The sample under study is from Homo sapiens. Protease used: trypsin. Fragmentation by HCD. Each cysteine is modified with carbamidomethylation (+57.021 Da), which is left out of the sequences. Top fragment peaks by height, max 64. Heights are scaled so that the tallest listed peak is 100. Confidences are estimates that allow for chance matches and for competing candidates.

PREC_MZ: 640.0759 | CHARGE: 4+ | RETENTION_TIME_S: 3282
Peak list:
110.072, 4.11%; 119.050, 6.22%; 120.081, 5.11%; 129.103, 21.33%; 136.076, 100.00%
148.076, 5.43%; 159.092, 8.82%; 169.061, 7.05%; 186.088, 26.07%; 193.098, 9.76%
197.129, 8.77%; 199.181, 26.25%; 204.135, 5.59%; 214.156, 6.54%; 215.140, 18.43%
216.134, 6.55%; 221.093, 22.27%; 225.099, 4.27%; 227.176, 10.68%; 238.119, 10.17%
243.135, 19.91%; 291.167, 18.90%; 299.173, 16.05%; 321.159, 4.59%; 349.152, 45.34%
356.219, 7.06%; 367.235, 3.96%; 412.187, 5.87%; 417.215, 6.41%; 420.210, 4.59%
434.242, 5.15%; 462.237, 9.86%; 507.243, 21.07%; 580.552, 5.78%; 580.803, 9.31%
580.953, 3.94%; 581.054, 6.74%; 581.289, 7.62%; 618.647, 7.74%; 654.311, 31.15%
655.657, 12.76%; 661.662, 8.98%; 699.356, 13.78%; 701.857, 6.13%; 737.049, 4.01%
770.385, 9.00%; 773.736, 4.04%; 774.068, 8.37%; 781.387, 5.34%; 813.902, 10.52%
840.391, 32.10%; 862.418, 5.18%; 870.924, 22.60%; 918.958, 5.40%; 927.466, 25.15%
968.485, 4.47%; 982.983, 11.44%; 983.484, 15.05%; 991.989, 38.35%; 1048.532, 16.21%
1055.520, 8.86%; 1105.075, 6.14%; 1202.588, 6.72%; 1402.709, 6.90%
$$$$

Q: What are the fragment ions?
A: 204.14 (y2); 291.17 (y3); 420.21 (y4); 507.24 (y5); 654.31 (y6); 840.39 (y7); 968.49 (y8); 1055.52 (y9); 1202.59 (y10); 1402.71 (y12); 701.86 (y12 2+); 770.39 (y13 2+); 813.90 (y14 2+); 870.92 (y15 2+); 580.95 (y15 3+); 927.47 (y16 2+); 618.65 (y16 3+); 991.99 (y17 2+); 661.66 (y17 3+); 1048.53 (y18 2+); 699.36 (y18 3+); 1105.08 (y19 2+); 737.05 (y19 3+); 221.09 (b2); 349.15 (b3); 462.24 (b4); 129.10 (y1-H2O); 412.19 (y7-NH3 2+); 862.42 (y15-NH3 2+); 918.96 (y16-NH3 2+); 982.98 (y17-H2O 2+); 193.10 (a2); 321.16 (a3); 434.24 (a4); 186.09 (int GQ); 199.18 (int LI-CO); 215.14 (int IE-CO); 216.13 (int SK); 225.10 (int SH); 227.18 (int LI); 243.14 (int IE); 299.17 (int GQL); 356.22 (int LIE); 110.07 (imm(H)); 120.08 (imm(F)); 136.08 (imm(Y)); 159.09 (imm(W)); 581.29 (y15 3+ isotope); 983.48 (y17-H2O 2+ isotope)

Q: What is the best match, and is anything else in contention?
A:
* YGQLIEINSHSLFSKWFSESGK - 99%

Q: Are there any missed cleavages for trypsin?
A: 1, on the C-terminal side of K15.

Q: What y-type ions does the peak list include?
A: y2, y3, y4, y5, y6, y7, y8, y9, y10, y12, y13, y14, y15, y16, y17, y18 and y19.